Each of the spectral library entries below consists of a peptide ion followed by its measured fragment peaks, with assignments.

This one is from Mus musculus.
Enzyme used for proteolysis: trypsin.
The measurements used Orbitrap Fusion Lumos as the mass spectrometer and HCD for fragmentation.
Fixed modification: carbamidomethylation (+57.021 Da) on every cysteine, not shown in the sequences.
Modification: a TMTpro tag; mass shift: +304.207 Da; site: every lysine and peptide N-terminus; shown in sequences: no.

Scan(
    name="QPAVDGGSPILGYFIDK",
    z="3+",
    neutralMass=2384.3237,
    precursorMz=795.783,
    ms2={112.947: 2, 116.071: 2, 120.081: (13, "imm(F)"), 136.076: (21, "imm(Y)"), 169.097: (2, "int PA"), 171.113: (2, "int AV"), 178.264: 5, 183.149: (51, "int PI-CO"), 184.072: (3, "int GGS-H2O"), 185.092: (2, "int SP"), 193.097: (4, "int GY-CO"), 202.083: (2, "int GGS"), 211.144: (30, "int PI"), 221.092: (4, "int GY"), 230.077: (3, "int DGG"), 230.170: 9, 232.177: 2, 233.165: (7, "int FI-CO"), 261.160: (2, "int FI"), 265.667: 7, 268.166: (3, "int PAV"), 272.124: (2, "int VDG"), 281.088: 2, 283.144: (8, "int YF-CO"), 298.175: (3, "int SPI"), 299.099: 11, 301.185: 19, 305.215: (9, "whole tag"), 311.139: (4, "int YF"), 317.109: (4, "int DGGS"), 324.228: (10, "int PIL"), 334.176: (6, "int LGY"), 350.719: 15, 353.256: 2, 368.161: (7, "int GYF"), 376.188: (2, "int FID"), 380.157: 2, 381.250: (8, "int PILG"), 383.193: (7, "int PAVD"), 388.288: 7, 398.167: 2, 399.261: 4, 405.278: (8, "a1"), 408.233: 6, 432.271: 4, 433.273: (100, "b1"), 436.744: 9, 450.318: 2, 451.320: (61, "y1"), 453.250: 3, 465.254: 9, 481.245: (3, "int LGYF"), 490.761: 4, 494.774: 4, 499.765: 16, 508.771: 12, 516.318: 6, 525.291: 2, 530.328: (2, "b2"), 534.294: 8, 544.314: (2, "int PILGY"), 548.292: 13, 557.299: 3, 565.347: 3, 566.259: 6, 566.347: (93, "y2"), 573.367: (5, "a3"), 584.268: 5, 590.837: 3, 601.363: (43, "b3"), 604.833: 5, 613.839: 6, 672.438: (4, "a4"), 678.428: 2, 679.432: (59, "y3"), 684.895: 2, 685.403: (4, "y9++"), 697.352: 3, 698.889: 2, 700.432: (48, "b4"), 766.412: 2, 815.460: (28, "b5"), 826.500: (47, "y4"), 872.482: (9, "b6"), 929.502: (16, "b7"), 980.514: 4, 988.541: (9, "a8"), 989.560: (16, "y5"), 997.519: 2, 998.524: (62, "b8-H2O"), 1015.531: 3, 1016.534: (80, "b8"), 1046.585: (34, "y6"), 1159.671: (9, "y7"), 1198.678: (3, "a10"), 1226.673: (12, "b10"), 1339.752: (3, "b11"), 1369.816: (3, "y9"), 1370.802: 2, 1396.772: (2, "b12")}
)
Assignment confidence: almost certain, 99%

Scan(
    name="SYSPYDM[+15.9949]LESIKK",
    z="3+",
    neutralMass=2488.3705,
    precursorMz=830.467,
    ms2={107.515: 4, 108.995: 4, 109.046: 3, 110.071: 15, 113.305: 4, 136.076: (7, "imm(Y)"), 147.592: 5, 159.092: 16, 175.119: 5, 178.053: 13, 178.166: 6, 178.260: 100, 182.357: 6, 203.442: 6, 206.206: 5, 210.025: 11, 218.893: 7, 230.170: 46, 232.177: 11, 239.076: 6, 240.295: 5, 274.689: 9, 303.119: 6, 305.214: (28, "whole tag"), 314.861: 6, 323.221: 11, 323.717: 7, 348.256: 12, 362.236: 9, 371.743: 18, 380.691: 7, 388.288: 11, 392.246: (9, "b1"), 404.283: 12, 442.316: (11, "y2++"), 451.320: (50, "y1"), 454.550: 7, 483.799: 7, 484.297: 9, 489.582: 7, 509.305: 16, 532.345: 8, 542.370: (8, "y4++"), 548.372: 37, 552.350: 7, 555.311: (8, "b2"), 580.344: 28, 582.347: 27, 593.395: 16, 624.336: (9, "b3-H2O"), 642.345: (35, "b3"), 645.427: 30, 679.410: 14, 681.418: 25, 688.364: 15, 704.959: (10, "y7-CH4SO++"), 736.960: (7, "y7++"), 742.482: 14, 747.394: 10, 808.798: 12, 809.133: (78, "precursor-CH4SO+++"), 812.455: 9, 821.082: 6, 883.619: (11, "y2"), 892.523: (13, "y10-CH4SO++"), 921.883: 7, 924.527: (10, "y10++"), 985.016: 9, 988.038: 9, 1017.486: (16, "b6"), 1083.737: (12, "y4"), 1133.128: 11, 1135.133: 30, 1136.137: 32, 1159.617: 8, 1165.619: 7, 1342.675: 8, 1418.907: 7}
)
Assignment confidence: almost certain, 99%